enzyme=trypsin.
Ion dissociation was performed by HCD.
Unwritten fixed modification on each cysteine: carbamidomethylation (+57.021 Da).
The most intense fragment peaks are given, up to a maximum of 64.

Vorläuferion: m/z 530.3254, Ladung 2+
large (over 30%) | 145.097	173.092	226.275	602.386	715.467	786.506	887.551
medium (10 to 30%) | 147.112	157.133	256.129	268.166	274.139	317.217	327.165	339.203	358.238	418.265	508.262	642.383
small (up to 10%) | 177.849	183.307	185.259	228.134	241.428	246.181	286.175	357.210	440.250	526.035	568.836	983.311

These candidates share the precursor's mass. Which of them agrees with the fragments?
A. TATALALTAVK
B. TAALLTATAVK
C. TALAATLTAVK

It's A: TATALALTAVK.

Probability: 0.99
Fragment ions: 145.097 [a2], 173.092 [b2], 602.386 [y6], 715.467 [y7], 887.551 [y9], 786.506 [y8], 274.139 [b3], 256.129 [b3-H2O], 358.238 [y7²⁺], 147.112 [y1], 418.265 [y4], 327.165 [b4-H2O], 317.217 [y3], 642.383 [b7], 268.166 [internal TAL-H2O], 286.175 [internal TAL], 440.250 [b5-H2O], 246.181 [y2], 357.210 [internal ATAL]